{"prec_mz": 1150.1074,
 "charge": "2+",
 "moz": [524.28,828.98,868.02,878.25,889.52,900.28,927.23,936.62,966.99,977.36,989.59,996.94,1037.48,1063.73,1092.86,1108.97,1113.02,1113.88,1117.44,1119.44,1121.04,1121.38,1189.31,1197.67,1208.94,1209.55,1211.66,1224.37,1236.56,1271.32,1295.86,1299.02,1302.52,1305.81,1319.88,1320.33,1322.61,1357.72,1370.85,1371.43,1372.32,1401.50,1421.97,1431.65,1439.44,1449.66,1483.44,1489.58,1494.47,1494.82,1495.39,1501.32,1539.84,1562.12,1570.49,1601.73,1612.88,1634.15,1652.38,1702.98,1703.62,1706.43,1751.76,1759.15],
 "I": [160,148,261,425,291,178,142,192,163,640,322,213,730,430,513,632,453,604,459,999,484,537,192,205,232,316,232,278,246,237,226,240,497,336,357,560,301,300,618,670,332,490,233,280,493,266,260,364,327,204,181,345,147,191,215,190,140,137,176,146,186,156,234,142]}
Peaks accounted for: 878.25 y7, 977.36 y8 +V, 1189.31 y10 +LV, 1302.52 y11 +L, 1431.65 y12 +E, 1601.73 y14 +AV, 1322.61 b13
Peptide candidates:
1. ALEGDLVAVELLVVDDVWESK | fairly confident, 90%
Modifications: none | Formula: C104H167N23O35 | Monoisotopic mass: 2298.1995 Da | Residues whose order the peaks leave open: A1-V7, A8-V9, L12-V13, D15-K21

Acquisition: Species: Saccharomyces cerevisiae. Sample details: material: Rad3-protein A immunoprecipitate (TFIIH) from whole-cell extract; medium: CSM minus leucine; extract: IgG pull-down, TEV elution, trypsin digest. Protease for the digest: trypsin. Mass spectrometer: Orbitrap Eclipse. Fragment tolerance: 0.5 m/z.